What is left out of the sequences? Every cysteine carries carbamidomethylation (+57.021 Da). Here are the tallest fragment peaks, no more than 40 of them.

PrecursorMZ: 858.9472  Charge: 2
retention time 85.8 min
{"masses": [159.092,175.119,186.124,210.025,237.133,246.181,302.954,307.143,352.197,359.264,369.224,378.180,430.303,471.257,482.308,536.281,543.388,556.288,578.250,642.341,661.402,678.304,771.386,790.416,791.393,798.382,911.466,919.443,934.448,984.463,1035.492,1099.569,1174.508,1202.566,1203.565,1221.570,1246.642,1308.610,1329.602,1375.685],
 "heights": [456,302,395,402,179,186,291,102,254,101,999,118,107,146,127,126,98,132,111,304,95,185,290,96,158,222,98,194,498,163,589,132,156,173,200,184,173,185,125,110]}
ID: NVKEFYDYDIALVK
Reliability: 99%
Modified residues: none | Theoretical neutral mass: 1715.8770 Da | Error: +1.6 ppm | Explained intensity: 18% | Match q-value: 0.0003 | Source protein: C3/C5 convertase (si:ch1073-280e3.1, A0A1S3NRD5) | Location: 608-621
Marked peaks:
  186.124 a2
  246.181 y2
  359.264 y3
  430.303 y4
  471.257 b4
  543.388 y5
  1099.569 y9
  1174.508 b9
  1246.642 y10
  1375.685 y11
Looks chimeric with: KFTGDEIQYGQSWTYECLPPR, charge 3, m/z 859.07; its peaks: y1 175.119, y3 369.224, y4 482.308, y5 642.341, y6 771.386, b7 791.393, y7 934.448, y8 1035.492, y9 1221.570, y10 1308.610

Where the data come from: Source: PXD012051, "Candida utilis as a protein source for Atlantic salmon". The sample derives from Salmo salar. Sample details: material: blood plasma. Enzyme: trypsin. Recorded on Q Exactive.